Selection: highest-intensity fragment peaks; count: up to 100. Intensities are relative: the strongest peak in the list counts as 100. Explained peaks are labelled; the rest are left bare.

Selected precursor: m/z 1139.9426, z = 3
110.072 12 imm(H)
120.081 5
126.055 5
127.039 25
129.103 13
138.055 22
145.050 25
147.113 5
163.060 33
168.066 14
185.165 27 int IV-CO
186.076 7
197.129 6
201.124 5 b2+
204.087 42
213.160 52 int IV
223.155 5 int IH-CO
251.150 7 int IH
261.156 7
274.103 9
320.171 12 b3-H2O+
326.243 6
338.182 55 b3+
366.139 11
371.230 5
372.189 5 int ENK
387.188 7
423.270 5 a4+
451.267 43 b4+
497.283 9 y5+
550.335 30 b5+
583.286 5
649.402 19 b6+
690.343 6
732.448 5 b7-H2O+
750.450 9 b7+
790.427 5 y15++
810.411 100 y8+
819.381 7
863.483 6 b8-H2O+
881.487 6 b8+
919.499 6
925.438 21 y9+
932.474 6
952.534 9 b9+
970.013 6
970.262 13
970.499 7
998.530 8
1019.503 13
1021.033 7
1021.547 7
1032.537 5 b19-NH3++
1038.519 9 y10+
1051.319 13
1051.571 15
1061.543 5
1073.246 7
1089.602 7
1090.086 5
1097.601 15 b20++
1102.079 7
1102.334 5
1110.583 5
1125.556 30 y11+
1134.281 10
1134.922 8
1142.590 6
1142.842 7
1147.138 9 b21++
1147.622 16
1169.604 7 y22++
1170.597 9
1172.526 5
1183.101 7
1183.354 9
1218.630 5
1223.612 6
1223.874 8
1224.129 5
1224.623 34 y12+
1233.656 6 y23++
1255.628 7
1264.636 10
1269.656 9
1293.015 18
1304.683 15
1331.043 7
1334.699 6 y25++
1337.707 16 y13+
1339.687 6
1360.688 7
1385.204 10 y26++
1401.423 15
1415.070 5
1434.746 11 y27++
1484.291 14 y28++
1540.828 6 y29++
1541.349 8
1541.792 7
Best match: SIHIVVTMAKSLENSVENKIVSLDPSEAGPPR
Confidence: 99%
Modifications: none | Formula: C148H249N41O49S | Theoretical neutral mass: 3416.7974 Da | Error: +2.5 ppm | Protein: Signaling lymphocytic activation molecule (SLAMF1, Q13291) | Residues: 59-90 | Neutral mass: 3416.806 Da

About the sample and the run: Sample organism: Homo sapiens. The sample was digested using trypsin. Fragmentation = HCD.